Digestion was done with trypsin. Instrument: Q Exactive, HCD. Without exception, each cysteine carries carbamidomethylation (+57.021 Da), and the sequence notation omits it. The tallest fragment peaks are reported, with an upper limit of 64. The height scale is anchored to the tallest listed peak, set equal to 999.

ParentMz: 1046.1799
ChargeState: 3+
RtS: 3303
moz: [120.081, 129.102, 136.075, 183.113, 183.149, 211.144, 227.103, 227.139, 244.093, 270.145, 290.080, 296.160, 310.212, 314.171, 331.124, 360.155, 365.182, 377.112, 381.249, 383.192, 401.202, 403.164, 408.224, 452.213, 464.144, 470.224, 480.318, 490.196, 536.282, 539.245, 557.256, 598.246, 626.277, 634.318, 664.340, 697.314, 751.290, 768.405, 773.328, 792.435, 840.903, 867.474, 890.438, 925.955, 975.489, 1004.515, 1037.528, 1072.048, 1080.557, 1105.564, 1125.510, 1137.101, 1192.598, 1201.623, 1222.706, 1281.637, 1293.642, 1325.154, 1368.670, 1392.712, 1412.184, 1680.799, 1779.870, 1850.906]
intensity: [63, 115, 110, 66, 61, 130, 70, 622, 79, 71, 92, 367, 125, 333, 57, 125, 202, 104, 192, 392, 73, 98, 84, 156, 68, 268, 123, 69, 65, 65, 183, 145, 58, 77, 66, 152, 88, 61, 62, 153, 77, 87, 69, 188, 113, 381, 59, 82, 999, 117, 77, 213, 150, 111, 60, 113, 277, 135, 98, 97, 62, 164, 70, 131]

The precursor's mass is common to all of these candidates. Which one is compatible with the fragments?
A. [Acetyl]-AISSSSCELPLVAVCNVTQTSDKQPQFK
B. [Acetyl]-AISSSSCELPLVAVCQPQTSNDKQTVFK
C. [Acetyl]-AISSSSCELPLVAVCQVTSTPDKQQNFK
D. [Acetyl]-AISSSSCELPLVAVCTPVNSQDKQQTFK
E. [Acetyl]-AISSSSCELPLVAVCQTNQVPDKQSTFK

C

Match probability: 99%
Annotated peaks: 120.081 (immonium F) | 129.102 (y1-H2O) | 183.149 (int. LP-CO) | 211.144 (int. LP) | 227.139 (b2) | 290.080 (int. CE) | 296.160 (b3-H2O) | 310.212 (int. PLV) | 314.171 (b3) | 377.112 (int. SCE) | 381.249 (int. PLVA) | 383.192 (b4-H2O) | 401.202 (b4) | 403.164 (int. CEL) | 408.224 (y3) | 464.144 (int. SSCE) | 470.224 (b5-H2O) | 480.318 (int. PLVAV) | 490.196 (int. SCEL) | 536.282 (y4) | 557.256 (b6-H2O) | 664.340 (y5) | 792.435 (y6) | 840.903 (y14++) | 890.438 (y15++) | 925.955 (y16++) | 975.489 (y17++) | 1004.515 (y8) | 1072.048 (y19-NH3++) | 1080.557 (y19++) | 1105.564 (y9) | 1137.101 (y20++) | 1192.598 (y10) | 1201.623 (y21++) | 1281.637 (y22++) | 1293.642 (y11) | 1325.154 (y23++) | 1368.670 (y24++) | 1392.712 (y12) | 1412.184 (y25++) | 1680.799 (y14) | 1779.870 (y15) | 1850.906 (y16)